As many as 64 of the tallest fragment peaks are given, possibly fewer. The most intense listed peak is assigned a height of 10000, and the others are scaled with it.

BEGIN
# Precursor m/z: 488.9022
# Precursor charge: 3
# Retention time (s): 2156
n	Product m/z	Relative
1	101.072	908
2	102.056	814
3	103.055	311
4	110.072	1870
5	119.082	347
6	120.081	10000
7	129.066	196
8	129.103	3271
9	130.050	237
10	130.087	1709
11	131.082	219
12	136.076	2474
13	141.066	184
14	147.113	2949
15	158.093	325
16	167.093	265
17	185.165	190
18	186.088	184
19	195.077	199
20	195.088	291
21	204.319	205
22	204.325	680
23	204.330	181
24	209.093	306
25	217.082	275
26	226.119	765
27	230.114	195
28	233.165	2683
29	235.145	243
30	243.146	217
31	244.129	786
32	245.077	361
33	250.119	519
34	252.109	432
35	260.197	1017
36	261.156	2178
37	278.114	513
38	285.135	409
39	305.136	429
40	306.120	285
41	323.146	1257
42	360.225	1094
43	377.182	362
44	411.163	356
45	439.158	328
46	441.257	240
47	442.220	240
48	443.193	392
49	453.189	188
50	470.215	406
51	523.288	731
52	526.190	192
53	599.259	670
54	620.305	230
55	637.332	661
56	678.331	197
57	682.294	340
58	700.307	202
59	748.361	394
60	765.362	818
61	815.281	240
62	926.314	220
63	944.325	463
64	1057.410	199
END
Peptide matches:
1) ANHFETQNYVNK - 0.99
Precursor error: +3.7 ppm
Share of listed intensity explained: 75%
Backbone bonds with an ion: 10 of 11
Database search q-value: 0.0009
Precursor neutral mass: 1463.685 Da
Order not fixed by the main ion series: A1-N2
Ions assigned: 101.072 imm Q | 102.056 imm E | 110.072 imm H | 120.081 imm F | 129.103 y1-H2O | 130.087 y1-NH3 | 131.082 y2^2+ | 136.076 imm Y | 147.113 y1 | 158.093 a2 | 186.088 b2 | 230.114 internal TQ | 243.146 y2-H2O | 244.129 y2-NH3 | 250.119 internal NY-CO | 252.109 internal NH | 261.156 y2 | 278.114 internal NY | 285.135 internal HF | 305.136 b3-H2O | 306.120 b3-NH3 | 323.146 b3 | 360.225 y3 | 377.182 internal NYV | 442.220 a4 | 453.189 b4-NH3 | 470.215 b4 | 523.288 y4 | 599.259 b5 | 620.305 y5-NH3 | 637.332 y5 | 682.294 b6-H2O | 700.307 b6 | 748.361 y6-NH3

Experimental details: Cleavage enzyme: trypsin. Instrument of acquisition: Q Exactive.